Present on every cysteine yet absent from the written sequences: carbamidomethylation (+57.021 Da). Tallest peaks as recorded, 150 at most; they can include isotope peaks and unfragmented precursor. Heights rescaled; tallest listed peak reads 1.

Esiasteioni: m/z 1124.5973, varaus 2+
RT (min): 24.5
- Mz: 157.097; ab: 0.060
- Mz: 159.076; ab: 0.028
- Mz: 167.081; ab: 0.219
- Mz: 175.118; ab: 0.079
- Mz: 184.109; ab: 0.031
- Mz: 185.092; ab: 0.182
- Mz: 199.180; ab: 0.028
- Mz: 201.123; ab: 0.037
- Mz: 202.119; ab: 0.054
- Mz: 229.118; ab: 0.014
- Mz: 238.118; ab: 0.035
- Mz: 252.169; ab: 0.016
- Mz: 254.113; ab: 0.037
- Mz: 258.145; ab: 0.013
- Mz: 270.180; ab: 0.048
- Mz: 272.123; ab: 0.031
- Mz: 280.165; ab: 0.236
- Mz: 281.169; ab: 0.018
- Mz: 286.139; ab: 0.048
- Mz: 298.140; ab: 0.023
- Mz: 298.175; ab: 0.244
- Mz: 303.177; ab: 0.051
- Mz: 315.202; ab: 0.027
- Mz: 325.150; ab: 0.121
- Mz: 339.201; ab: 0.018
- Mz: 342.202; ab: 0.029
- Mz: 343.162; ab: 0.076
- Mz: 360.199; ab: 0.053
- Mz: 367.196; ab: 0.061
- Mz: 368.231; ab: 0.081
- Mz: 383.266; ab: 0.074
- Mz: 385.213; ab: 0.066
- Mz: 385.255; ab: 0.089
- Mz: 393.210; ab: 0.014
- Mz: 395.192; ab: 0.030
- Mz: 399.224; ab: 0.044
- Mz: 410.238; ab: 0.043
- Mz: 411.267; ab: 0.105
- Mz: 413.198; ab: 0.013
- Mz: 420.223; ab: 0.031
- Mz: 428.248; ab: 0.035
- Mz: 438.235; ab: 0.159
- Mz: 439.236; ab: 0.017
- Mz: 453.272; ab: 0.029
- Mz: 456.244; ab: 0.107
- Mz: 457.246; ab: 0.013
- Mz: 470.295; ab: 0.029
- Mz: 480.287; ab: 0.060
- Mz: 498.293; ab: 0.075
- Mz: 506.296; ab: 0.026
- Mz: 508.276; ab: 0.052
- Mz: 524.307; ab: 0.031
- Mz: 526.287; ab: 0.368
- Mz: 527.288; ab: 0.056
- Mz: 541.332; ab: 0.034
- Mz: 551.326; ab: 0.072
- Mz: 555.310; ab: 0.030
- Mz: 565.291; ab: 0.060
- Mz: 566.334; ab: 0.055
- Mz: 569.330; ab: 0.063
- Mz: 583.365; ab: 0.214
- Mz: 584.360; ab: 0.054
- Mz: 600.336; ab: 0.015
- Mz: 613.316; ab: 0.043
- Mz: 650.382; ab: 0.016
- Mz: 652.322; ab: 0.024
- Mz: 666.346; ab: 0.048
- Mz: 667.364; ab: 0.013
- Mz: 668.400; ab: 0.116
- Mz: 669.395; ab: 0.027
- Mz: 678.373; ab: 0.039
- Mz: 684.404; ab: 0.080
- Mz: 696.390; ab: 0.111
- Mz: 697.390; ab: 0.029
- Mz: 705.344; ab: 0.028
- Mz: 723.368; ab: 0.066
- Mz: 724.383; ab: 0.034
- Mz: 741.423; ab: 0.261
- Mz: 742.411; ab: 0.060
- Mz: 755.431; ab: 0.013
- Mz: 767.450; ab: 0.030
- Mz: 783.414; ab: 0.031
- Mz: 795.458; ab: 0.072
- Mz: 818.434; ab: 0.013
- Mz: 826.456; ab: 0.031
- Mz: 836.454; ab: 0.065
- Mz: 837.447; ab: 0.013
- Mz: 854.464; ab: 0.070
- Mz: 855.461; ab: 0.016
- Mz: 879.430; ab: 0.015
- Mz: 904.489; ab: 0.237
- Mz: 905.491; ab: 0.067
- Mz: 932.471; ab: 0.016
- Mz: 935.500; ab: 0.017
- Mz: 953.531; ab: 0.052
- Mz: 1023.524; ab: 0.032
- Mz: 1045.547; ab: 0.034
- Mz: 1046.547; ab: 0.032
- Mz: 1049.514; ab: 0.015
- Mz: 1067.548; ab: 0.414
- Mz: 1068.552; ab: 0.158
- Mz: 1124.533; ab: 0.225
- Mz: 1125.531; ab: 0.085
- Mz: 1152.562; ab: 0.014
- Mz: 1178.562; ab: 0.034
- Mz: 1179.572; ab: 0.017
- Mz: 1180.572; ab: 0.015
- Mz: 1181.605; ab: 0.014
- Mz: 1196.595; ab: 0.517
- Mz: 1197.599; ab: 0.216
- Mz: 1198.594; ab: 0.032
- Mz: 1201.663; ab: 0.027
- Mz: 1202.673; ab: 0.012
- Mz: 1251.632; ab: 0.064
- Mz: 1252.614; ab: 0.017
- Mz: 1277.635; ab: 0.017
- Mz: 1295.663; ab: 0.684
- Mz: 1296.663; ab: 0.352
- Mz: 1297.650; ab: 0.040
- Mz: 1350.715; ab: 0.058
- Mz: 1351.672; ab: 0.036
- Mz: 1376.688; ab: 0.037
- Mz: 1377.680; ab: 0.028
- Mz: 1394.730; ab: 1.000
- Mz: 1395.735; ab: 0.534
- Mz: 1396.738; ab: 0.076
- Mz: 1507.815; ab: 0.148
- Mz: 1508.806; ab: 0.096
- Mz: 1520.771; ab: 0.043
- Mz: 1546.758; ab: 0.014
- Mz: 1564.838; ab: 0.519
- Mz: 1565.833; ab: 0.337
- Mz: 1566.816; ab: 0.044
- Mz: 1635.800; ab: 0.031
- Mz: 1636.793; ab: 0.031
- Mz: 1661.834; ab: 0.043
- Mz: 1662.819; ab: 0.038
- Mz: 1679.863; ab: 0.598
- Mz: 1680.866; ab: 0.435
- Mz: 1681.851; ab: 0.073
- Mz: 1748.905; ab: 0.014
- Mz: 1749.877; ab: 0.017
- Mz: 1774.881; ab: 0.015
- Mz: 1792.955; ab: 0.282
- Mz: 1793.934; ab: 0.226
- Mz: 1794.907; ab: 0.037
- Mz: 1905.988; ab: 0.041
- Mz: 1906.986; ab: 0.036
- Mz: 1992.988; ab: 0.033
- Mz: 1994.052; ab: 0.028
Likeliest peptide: ASPSLLDGIVVEYYGTPTPLR (high)
Mods: none
Chemical formula: C103H162N24O32
Monoisotopic mass: 2247.1787 Da
Bonds covered: 16 of 20
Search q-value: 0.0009
Protein: Ribosome-recycling factor (frr, P0A807)
Protein's organism: Escherichia coli
Precursor neutral mass: 2247.180 Da
Stretches of unproven order: A1-S2, P3-S4, P17-T18, P19-L20
Assigned peaks: int. SP-28 = 157.097; b2 = 159.076; int. SP-18 = 167.081; y1 = 175.118; int. SP = 185.092; int. SL = 201.123; int. LD = 229.118; b3-18 = 238.118; int. SPS-18 = 254.113; int. GIV = 270.180; int. SPS = 272.123; int. PSL-18 = 280.165; int. PSL-18 isotope = 281.169; int. LDG = 286.139; int. PSL = 298.175; b4-18 = 325.150; int. LLD = 342.202; b4 = 343.162; y3-17 = 368.231; y3 = 385.255; int. LLDG = 399.224; a5 = 428.248; b5-18 = 438.235; b5-18 isotope = 439.236; b5 = 456.244; b5 isotope = 457.246; int. PSLLD = 526.287; int. PSLLD isotope = 527.288; a6 = 541.332; b6-18 = 551.326; y5-17 = 566.334; b6 = 569.330; y5 = 583.365; b7-18 = 666.346; y6 = 684.404; b8-18 = 723.368; y7 = 741.423; b9-18 = 836.454; b9 = 854.464; b9 isotope = 855.461; y8 = 904.489; y8 isotope = 905.491; b10 = 953.531; y19^2 = 1045.547; y9 = 1067.548; y9 isotope = 1068.552; y10 = 1196.595; y10 isotope = 1197.599; y10 2nd isotope = 1198.594; y11-18 = 1277.635; y11 = 1295.663; y11 isotope = 1296.663; y12 = 1394.730; y12 isotope = 1395.735; y12 2nd isotope = 1396.738; y13 = 1507.815; y13 isotope = 1508.806; b15-18 = 1546.758; y14 = 1564.838; y14 isotope = 1565.833; y15-18 = 1661.834; y15 = 1679.863; y15 isotope = 1680.866; y16 = 1792.955

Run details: Biological source: Escherichia coli. Sample conditions: strain: JW0336 (Keio collection, lacI deletion); material: affinity-purified Pdu microcompartments; treatment: L-arabinose induction; dose: 0.4% L-arabinose; time: 1 h induction; medium: M9 minimal medium with 0.2% glucose; extract: SDS-PAGE gel band tryptic digest; method: nanoLC C18, solariX XR FT-ICR, HCD MS/MS. Proteins were digested with trypsin. Fragment ions were generated by HCD.